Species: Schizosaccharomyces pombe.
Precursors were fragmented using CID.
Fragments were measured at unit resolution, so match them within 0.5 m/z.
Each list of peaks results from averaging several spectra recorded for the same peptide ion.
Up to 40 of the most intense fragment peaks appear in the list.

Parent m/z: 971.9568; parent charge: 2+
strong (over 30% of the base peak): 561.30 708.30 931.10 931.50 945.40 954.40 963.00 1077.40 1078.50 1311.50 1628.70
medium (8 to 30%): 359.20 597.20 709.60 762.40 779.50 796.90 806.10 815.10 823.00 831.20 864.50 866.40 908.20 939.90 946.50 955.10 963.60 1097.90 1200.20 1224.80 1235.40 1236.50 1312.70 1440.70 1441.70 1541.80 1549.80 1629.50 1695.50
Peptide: QSVSTESM(+15.99)NPSAFALETK
Assignment confidence: 99%
PTMs: oxidation on M8; Matched intensity: 55%; Bond coverage: 11 of 17; Order not shown by the fragments: M8-S11, A14-E16, T17-K18
Fragment annotation: 561.30 = y5 | 708.30 = y6 | 779.50 = y7 | 1224.80 = y11 | 1311.50 = y12 | 1440.70 = y13 | 1541.80 = y14 | 1628.70 = y15 | 815.10 = y15++ | 864.50 = y16++ | 908.20 = y17++ | 1235.40 = b12 | 1695.50 = b16 | 359.20 = y3-H2O | 806.10 = y15-H2O++ | 762.40 = y7-NH3 or y14-H2O++ | 866.40 = y8 or b8 | 1077.40 = y10 or b10 | 963.00 = precursor-H2O++ | 1236.50 = b12 iso1 | 1312.70 = y12 iso1 | 1441.70 = y13 iso1 | 1629.50 = y15 iso1